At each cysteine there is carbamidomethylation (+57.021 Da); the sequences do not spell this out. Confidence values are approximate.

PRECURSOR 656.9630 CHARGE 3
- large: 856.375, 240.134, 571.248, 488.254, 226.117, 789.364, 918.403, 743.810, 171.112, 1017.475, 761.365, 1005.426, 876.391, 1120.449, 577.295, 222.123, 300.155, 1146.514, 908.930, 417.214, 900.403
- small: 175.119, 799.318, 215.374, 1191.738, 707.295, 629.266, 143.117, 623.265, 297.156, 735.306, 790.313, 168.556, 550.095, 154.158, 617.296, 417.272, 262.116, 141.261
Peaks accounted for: y1 = 175.12; y3 = 417.21; y4 = 488.25; y6 = 761.37; y13++ = 743.81; y15++ = 856.38; y15+++ = 571.25; y13-NH3++ = 735.31; y14-NH3++ = 799.32; b2-H2O = 240.13; int(PQA) = 297.16
Leading candidate: EKPQASGHDEESWAQNR
Posterior probability: 0.90
Alternative assignments: none close
Calculated monoisotopic mass: 1967.8722 Da
Explained intensity: 41%
Backbone bonds with an ion: 6 of 16
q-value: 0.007
Order not fixed by the main ion series: E1-K2, P3-Q4, A5-E11, S12-W13, Q15-N16

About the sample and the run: Proteins were digested with trypsin. Mass spectrometer: Q Exactive HF. Fragmentation method: HCD.